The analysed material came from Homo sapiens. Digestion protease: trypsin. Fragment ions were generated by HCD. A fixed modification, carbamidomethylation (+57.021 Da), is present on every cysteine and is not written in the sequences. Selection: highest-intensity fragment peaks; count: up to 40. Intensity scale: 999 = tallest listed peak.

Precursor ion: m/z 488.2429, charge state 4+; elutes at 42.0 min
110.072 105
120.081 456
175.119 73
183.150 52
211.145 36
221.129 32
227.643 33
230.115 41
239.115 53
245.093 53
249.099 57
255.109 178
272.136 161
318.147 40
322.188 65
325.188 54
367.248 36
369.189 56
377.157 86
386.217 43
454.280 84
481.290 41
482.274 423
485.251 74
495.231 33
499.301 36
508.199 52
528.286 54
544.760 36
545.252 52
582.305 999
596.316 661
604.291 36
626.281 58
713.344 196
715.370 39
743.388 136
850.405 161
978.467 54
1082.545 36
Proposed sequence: DRPINFTQQHMPYFR, 99%
Modified residues: none; Chemical formula: C88H128N26O23S; Calculated monoisotopic mass: 1948.9366 Da; Intensity explained: 86%; Measured neutral mass: 1948.942 Da
Assignments: imm H 110.072 | imm F 120.081 | y1 175.119 | int. PI-CO 183.150 | int. PI 211.145 | int. TQ 230.115 | b2-NH3 255.109 | b2 272.136 | y2 322.188 | int. PIN 325.188 | int. RPI 367.248 | b3 369.189 | a4 454.280 | int. RPIN 481.290 | b4 482.274 | y3 485.251 | int. TQQH 495.231 | y8-NH3++ 545.252 | y4 582.305 | b5 596.316 | y9++ 604.291 | y5 713.344 | b6 743.388 | y6 850.405 | y7 978.467 | b9-H2O 1082.545